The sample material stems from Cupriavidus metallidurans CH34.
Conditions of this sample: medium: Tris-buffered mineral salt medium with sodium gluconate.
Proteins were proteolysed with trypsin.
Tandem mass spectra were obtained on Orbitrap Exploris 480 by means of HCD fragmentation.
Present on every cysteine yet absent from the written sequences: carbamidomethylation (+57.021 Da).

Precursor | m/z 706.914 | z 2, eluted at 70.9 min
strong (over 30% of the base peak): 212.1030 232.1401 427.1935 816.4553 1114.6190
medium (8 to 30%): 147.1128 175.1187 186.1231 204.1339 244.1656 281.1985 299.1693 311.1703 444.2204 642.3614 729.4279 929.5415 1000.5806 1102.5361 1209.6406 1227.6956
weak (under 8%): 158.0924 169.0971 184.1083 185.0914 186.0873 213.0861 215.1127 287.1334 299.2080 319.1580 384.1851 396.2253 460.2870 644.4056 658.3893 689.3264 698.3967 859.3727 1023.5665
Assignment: GKLNALSAGAEIIR
Confidence: 99%
PTMs: none; Formula: C61H109N19O19; Intensity explained: 44%; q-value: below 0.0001; Observed mass: 1411.813 Da; Order not fixed by the main ion series: G1-K2, G9-I13
Assigned peaks: y1-NH3+ 158.0924, b2-NH3+ 169.0971, y1+ 175.1187, internal NA 186.0873, b2+ 186.1231, b3-H2O+ 281.1985, internal SAGA 287.1334, internal LNA 299.1693, b3+ 299.2080, b4-NH3+ 396.2253, y6+ 658.3893, prec-NH3++ 698.3967, y7+ 729.4279, y8+ 816.4553, y9+ 929.5415, y10+ 1000.5806, y11+ 1114.6190, y12+ 1227.6956